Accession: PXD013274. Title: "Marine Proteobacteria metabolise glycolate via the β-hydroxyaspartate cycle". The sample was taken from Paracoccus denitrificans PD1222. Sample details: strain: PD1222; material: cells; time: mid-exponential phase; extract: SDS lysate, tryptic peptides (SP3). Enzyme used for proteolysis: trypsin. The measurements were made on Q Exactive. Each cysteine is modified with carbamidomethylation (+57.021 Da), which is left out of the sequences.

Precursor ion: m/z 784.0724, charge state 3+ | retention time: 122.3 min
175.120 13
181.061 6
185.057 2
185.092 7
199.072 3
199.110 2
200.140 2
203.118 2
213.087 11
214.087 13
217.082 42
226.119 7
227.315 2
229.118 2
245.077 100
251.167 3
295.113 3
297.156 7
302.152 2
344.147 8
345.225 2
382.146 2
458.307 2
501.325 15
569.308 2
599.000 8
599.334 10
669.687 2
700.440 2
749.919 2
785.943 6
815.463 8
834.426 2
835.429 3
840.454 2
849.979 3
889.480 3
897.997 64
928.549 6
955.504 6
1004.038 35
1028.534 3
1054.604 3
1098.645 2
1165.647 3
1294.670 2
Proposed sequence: DEVPDPQALELWLEVDGLRR
ID confidence: 90%
Monoisotopic mass: 2349.1965 Da
Explained intensity: 75%
Backbone bonds with an ion: 7 of 19
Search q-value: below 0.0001
Protein's organism: Paracoccus denitrificans
Peak assignments: 245.077: b2, 897.997: y15²⁺, 217.082: a2, 1004.038: y17²⁺, 501.325: y4, 175.120: y1, 213.087: internal PD, 344.147: b3, 226.119: internal PQ, 185.092: internal PD-CO, 297.156: internal PQA, 955.504: y16²⁺, 889.480: y15-NH3²⁺, 251.167: y4²⁺, 229.118: internal EV, 749.919: y12²⁺